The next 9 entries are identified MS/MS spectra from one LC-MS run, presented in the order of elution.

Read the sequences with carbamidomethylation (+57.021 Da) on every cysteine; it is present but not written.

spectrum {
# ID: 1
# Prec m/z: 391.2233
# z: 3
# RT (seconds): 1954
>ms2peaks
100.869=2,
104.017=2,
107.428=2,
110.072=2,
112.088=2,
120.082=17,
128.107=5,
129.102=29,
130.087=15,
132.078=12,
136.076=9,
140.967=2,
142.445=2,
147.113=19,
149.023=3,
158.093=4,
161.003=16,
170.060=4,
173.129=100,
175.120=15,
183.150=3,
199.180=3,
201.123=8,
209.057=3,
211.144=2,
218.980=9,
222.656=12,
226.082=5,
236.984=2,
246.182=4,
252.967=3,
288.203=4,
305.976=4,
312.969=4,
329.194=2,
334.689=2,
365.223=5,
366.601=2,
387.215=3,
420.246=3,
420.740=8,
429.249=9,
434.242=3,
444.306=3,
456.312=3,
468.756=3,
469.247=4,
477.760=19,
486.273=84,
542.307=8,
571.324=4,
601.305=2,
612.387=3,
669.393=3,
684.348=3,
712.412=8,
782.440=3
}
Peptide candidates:
1. SINQGLDRLR	confident, 99%
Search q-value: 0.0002 | Protein match: Alpha-2-macroglobulin receptor-associated protein (LRPAP1, P30533)
Assignments:
immonium R-NH3 112.088
y1-NH3 158.093
a2 173.129
y1 175.120
b2 201.123
y3++ 222.656
y2 288.203
y6++ 365.223
y7-H2O++ 420.246
y7-NH3++ 420.740
y7++ 429.249
y3 444.306
y8-NH3++ 477.760
y8++ 486.273
y4-NH3 542.307
y6-NH3 712.412

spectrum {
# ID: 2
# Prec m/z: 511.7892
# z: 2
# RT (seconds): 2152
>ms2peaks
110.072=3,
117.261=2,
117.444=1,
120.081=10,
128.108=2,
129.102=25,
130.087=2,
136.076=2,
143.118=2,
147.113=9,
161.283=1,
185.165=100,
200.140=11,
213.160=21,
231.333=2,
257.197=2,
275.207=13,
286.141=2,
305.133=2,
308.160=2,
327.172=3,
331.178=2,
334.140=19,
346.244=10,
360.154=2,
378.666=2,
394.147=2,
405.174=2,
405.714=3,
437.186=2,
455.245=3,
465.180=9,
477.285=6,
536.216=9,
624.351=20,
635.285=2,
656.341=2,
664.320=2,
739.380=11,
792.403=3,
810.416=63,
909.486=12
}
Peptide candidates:
1. LVADFMAKK	confident, 99%
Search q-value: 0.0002
Assignments:
immonium F 120.081
y1-H2O 129.102
y1-NH3 130.087
y1 147.113
a2 185.165
internal-AK 200.140
b2 213.160
y2-H2O 257.197
y2 275.207
internal-VAD 286.141
internal-MAK 331.178
internal-ADF 334.140
y3 346.244
y7++ 405.714
y8++ 455.245
internal-ADFM 465.180
y4 477.285
y5 624.351
y6 739.380
y7-H2O 792.403
y7 810.416
y8 909.486

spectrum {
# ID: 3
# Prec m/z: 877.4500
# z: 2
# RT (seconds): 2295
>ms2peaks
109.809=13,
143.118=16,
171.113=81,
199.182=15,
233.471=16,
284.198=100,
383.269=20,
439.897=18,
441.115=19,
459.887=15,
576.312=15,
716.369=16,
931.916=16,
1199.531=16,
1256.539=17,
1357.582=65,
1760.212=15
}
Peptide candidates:
1. AVLITGCDSGFGKETAK	fairly confident, 90%
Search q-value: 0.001 | Protein match: 11-beta-hydroxysteroid dehydrogenase type 2 (HSD11B2, P80365)
Assignments:
a2 143.118
b2 171.113
b3 284.198
y11 1199.531
y12 1256.539
y13 1357.582

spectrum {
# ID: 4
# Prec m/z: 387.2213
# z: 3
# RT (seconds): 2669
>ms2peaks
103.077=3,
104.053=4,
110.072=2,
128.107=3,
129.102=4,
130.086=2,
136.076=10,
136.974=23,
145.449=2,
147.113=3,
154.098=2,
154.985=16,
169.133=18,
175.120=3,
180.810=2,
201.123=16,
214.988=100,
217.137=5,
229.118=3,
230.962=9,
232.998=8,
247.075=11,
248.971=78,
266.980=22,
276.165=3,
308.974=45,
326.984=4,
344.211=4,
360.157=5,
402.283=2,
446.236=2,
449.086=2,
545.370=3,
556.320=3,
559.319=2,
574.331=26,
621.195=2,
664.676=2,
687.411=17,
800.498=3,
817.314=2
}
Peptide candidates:
1. IMDLLGDRVK	confident, 98%
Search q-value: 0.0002 | Protein match: Amine oxidase [flavin-containing] B (MAOB, P27338)
Assignments:
immonium M 104.053
y1-H2O 129.102
y1-NH3 130.086
y1 147.113
a2 217.137
y6++ 344.211
b3 360.157
y3 402.283
y5-H2O 556.320
y5 574.331
y6 687.411
y7 800.498

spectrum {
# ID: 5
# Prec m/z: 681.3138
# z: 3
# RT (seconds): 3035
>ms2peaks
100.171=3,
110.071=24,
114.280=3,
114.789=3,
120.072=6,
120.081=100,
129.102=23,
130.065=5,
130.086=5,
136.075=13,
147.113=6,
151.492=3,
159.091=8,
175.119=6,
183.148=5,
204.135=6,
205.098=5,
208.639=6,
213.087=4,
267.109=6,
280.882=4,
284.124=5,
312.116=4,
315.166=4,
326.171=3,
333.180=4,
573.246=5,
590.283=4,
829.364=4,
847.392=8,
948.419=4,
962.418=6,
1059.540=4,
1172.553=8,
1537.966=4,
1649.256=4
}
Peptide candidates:
1. FGNDGLHEPLDWAQEEGK	fairly confident, 90%
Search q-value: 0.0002 | Protein match: Pseudouridylate synthase 1 homolog (PUS1, Q9Y606)
Assignments:
immonium H 110.071
immonium F 120.081
y1-H2O 129.102
y1-NH3 130.086
y1 147.113
immonium W 159.091
y2 204.135
b2 205.098
internal-HE 267.109
y3-H2O 315.166
internal-PLD 326.171
y3 333.180
y5-NH3 573.246
y5 590.283
y7 847.392
b17++ 948.419
y8 962.418
y10 1172.553

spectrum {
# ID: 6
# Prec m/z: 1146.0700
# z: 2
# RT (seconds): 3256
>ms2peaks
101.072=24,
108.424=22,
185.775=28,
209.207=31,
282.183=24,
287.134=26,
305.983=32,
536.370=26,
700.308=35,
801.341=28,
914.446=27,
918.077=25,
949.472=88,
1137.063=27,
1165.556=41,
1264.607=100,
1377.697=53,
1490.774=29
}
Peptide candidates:
1. SAQFEHTLLVTDTGCEILTR	fairly confident, 90%
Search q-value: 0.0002 | Protein match: Methionine aminopeptidase 1 (METAP1, P53582)
Assignments:
immonium Q 101.072
b3 287.134
b6 700.308
b7 801.341
b8 914.446
y8 949.472
prec-H2O++ 1137.063
y10 1165.556
y11 1264.607
y12 1377.697
y13 1490.774

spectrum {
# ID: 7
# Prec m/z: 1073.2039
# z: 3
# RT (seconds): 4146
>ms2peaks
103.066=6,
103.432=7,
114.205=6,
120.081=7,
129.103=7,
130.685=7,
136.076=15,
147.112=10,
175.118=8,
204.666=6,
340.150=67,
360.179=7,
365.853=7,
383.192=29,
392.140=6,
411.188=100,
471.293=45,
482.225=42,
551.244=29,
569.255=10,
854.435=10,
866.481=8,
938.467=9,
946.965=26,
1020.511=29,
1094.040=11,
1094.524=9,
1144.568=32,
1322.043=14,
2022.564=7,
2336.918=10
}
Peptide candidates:
1. (-17.03)-QIDAASFTLTFFGQGYSQGTGTDKNKPNIK	fairly confident, 90%
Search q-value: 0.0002 | Protein match: Saccharopine dehydrogenase-like oxidoreductase (SCCPDH, Q8NBX0)
Assignments:
immonium F 120.081
y1-H2O 129.103
immonium Y 136.076
y1 147.112
b3 340.150
a4 383.192
b4 411.188
y4 471.293
b5 482.225
b6-H2O 551.244
b6 569.255
y16++ 854.435
y18-NH3++ 938.467
y19++ 1020.511
y20++ 1094.040
y21++ 1144.568

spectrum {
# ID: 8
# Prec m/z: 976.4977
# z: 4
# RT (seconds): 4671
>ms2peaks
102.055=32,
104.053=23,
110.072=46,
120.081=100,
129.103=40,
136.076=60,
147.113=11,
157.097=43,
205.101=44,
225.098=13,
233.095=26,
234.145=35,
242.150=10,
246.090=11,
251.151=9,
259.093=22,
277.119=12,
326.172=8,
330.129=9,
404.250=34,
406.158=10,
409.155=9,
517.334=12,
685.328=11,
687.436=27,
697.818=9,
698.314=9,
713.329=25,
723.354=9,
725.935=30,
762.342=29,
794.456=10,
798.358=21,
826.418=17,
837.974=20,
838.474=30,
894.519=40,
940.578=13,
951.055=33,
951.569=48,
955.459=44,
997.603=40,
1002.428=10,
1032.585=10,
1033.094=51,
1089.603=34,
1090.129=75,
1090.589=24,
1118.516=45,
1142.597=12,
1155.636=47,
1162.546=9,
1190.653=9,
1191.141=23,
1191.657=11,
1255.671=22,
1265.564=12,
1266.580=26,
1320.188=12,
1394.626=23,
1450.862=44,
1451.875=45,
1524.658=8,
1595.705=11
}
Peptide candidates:
1. TMETLHLEYFEEAMNYLLSHPEVKGPGVGLLGISK	confident, 99%
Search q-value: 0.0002 | Protein match: Acyl-coenzyme A thioesterase 2, mitochondrial (ACOT2, P49753)
Assignments:
immonium E 102.055
immonium M 104.053
immonium H 110.072
immonium F 120.081
y1-H2O 129.103
immonium Y 136.076
y1 147.113
internal-GV 157.097
a2 205.101
internal-SH 225.098
b2 233.095
y2 234.145
internal-MN 246.090
internal-LH 251.151
internal-EE 259.093
internal-FE 277.119
internal-PEV 326.172
internal-EEA 330.129
y4 404.250
internal-FEE 406.158
internal-MNY 409.155
y5 517.334
a6 685.328
y7 687.436
b11++ 697.818
b11++ isotope 698.314
b6 713.329
y15++ 725.935
b12++ 762.342
y16++ 794.456
b7 826.418
y17++ 837.974
y17++ isotope 838.474
y18++ 894.519
y10 940.578
y19++ 951.055
b8 955.459
y11 997.603
y20++ 1032.585
y21++ 1089.603
b9 1118.516
y23++ 1190.653
b21-H2O++ 1266.580
b11 1394.626
y15 1450.862
y15 isotope 1451.875

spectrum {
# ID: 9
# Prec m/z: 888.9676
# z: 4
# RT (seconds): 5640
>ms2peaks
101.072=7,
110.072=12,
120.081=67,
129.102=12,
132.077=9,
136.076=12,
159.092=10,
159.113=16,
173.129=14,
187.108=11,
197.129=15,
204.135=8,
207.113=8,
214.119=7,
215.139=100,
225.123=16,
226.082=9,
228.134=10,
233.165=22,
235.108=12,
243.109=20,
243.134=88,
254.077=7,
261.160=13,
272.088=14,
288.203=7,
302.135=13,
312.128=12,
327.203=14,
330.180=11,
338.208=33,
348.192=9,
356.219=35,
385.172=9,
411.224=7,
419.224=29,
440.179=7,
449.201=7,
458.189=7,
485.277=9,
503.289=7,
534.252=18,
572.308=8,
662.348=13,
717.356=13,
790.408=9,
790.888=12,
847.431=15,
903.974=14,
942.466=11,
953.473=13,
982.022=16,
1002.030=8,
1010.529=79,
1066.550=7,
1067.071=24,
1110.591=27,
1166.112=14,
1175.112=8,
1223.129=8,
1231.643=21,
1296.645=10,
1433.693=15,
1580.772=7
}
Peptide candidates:
1. EILFSVDSSINQSIGGVILFHETLYQKDSQGK	fairly confident, 90%
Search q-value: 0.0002 | Protein match: Fructose-bisphosphate aldolase B (ALDOB, P05062)
Assignments:
immonium Q 101.072
immonium H 110.072
immonium F 120.081
y1-H2O 129.102
immonium Y 136.076
y2-NH3 187.108
y2 204.135
internal-FS-CO 207.113
internal-GGV 214.119
a2 215.139
b2-H2O 225.123
internal-IN 228.134
internal-LF-CO 233.165
internal-FS 235.108
internal-NQ 243.109
b2 243.134
internal-LF 261.160
internal-SVD 302.135
internal-IGGV 327.203
internal-LFS-H2O 330.180
b3-H2O 338.208
internal-LFS 348.192
b3 356.219
y4 419.224
internal-FSVD 449.201
b4-H2O 485.277
b4 503.289
y5 534.252
b5-H2O 572.308
y6 662.348
y12++ 717.356
y7 790.408
y13++ 790.888
y14++ 847.431
y15++ 903.974
y8 953.473
y17++ 982.022
y18++ 1010.529
y9 1066.550
y19++ 1067.071
y20++ 1110.591
y21-NH3++ 1166.112
y22-NH3++ 1223.129
y22++ 1231.643
y11 1296.645
y12 1433.693
y13 1580.772

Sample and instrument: Organism of origin: Homo sapiens. The sample: run type: fraction series; material: kidney cortex biopsy, pooled; fraction: gel slice 15. Digest: trypsin. The mass spectrometer was Q Exactive HF.